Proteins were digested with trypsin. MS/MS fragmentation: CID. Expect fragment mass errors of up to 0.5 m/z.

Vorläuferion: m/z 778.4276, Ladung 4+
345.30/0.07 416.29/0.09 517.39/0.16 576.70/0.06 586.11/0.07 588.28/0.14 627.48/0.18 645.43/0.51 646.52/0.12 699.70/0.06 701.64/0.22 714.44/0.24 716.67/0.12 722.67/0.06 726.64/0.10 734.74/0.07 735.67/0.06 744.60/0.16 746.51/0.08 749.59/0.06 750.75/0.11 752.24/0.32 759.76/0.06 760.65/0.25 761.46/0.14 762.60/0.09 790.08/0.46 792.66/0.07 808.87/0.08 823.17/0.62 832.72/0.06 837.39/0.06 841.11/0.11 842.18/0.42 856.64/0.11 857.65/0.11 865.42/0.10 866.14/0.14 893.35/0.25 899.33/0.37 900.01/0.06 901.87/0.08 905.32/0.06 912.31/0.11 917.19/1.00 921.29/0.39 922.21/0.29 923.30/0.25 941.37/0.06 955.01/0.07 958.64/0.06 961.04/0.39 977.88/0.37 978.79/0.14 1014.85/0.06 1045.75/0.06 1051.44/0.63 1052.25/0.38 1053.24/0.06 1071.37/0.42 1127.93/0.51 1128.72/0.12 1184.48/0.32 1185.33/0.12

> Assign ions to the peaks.
345.30 -> y3, 416.29 -> y4, 517.39 -> y5, 586.11 -> b11^2, 588.28 -> y6, 627.48 -> y7-18, 645.43 -> y7, 646.52 -> y7 isotope, 699.70 -> b13^2, 744.60 -> y8, 752.24 -> b20^3, 790.08 -> b21^3, 823.17 -> b22^3, 837.39 -> b15^2, 842.18 -> b23^3, 899.33 -> b25^3, 1014.85 -> b18^2, 1071.37 -> b19^2 or b10, 1127.93 -> b20^2, 1184.48 -> b21^2

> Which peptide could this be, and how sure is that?
TEPYTHALASVINEFKPEILLVGATAIGR
Est. probability: 0.99